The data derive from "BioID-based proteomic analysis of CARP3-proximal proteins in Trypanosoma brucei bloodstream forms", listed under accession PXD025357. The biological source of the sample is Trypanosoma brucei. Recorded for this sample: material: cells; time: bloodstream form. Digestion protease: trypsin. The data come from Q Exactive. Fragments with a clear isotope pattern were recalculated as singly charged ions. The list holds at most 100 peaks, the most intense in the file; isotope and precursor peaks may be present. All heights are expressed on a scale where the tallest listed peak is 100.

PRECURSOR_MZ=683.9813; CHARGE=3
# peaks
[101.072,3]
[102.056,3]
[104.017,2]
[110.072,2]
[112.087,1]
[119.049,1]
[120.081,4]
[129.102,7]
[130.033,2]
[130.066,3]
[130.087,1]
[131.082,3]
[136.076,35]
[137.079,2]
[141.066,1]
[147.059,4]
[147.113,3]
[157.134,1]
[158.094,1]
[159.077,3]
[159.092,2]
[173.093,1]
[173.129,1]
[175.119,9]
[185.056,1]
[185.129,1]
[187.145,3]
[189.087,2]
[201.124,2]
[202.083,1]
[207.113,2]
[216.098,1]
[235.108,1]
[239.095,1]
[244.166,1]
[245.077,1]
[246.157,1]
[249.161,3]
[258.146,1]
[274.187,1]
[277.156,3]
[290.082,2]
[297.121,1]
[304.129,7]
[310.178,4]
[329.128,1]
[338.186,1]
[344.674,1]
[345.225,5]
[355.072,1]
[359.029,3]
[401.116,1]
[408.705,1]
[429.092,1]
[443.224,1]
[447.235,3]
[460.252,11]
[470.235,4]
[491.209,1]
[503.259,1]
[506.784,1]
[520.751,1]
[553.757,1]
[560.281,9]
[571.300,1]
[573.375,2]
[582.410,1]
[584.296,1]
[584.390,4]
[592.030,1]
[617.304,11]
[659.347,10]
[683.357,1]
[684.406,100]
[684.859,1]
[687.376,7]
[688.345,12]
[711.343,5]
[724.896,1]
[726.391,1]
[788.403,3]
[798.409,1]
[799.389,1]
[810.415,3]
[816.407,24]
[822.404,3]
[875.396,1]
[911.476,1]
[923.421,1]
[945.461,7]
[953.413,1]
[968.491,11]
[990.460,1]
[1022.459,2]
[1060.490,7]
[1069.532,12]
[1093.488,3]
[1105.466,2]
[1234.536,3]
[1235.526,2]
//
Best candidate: RPSEFAQC[Propionamide]DEENIDAVR, probable
Modifications: propionamide on C8; Precursor mass error: -0.0 ppm; Intensity explained: 28%; Bonds covered: 11 of 16; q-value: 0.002; From protein: Calpain, putative (Tb08.28A12.350, Q57WJ7); Precursor neutral mass: 2048.922 Da
Fragment annotation:
- y1, 175.119
- y2, 274.187
- y3, 345.225
- y4, 460.252
- y6, 687.376
- y8, 945.461
- y9, 1060.490
- b4, 470.235
- b5, 617.304
- b6, 688.345
- b6²⁺, 344.674
- b7, 816.407
- b7²⁺, 408.705
- b8, 990.460
- b9, 1105.466
- y1-NH3, 158.094
- y4-NH3, 443.224
- y7-H2O, 798.409
- a7, 788.403
- immonium Q, 101.072
- immonium E, 102.056
- immonium R-NH3, 112.087
- immonium F, 120.081